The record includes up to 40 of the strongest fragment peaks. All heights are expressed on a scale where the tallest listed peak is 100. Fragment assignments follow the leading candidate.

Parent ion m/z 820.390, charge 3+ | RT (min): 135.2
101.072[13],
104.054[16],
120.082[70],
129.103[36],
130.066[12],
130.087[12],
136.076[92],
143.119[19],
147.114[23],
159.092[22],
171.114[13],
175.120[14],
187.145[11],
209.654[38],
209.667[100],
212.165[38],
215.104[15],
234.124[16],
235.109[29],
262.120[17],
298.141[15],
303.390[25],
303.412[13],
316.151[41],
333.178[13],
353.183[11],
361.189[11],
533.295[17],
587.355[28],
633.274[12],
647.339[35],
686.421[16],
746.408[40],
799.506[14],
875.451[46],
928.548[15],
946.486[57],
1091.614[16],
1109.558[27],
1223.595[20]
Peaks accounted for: 101.072 -> imm Q | 104.054 -> imm M | 120.082 -> imm F | 129.103 -> y1-18 | 130.087 -> y1-17 | 136.076 -> imm Y | 147.114 -> y1 | 159.092 -> imm W | 215.104 -> b2 | 234.124 -> NF-28 internal | 235.109 -> YA internal | 262.120 -> NF internal | 298.141 -> b3-18 | 316.151 -> b3 | 333.178 -> y3 | 533.295 -> y5 | 633.274 -> b5 | 647.339 -> y6 | 746.408 -> y7 | 875.451 -> y8 | 946.486 -> y9 | 1109.558 -> y10 | 1223.595 -> y11
Best candidate: VDTMWTLQNFNYAEVNSLDAK [near certain, 99%]
PTMs: none
Molecular formula: C109H163N27O36S
Share of listed intensity explained: 63%
Cleavages seen: 12 of 20
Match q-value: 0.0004
Source protein: Serpin, putative (Spn43Ab, Q9U5W8)
Residues: 216-236
Taxon: Drosophila melanogaster
Neutral mass: 2458.148 Da
Order not shown by the fragments: V1-D2, M4-W5, T6-F10, S17-L18, D19-A20

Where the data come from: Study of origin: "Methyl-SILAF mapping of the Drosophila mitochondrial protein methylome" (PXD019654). Material from Drosophila melanogaster was analysed. Protein cleavage by trypsin. Peptide fragmentation: HCD.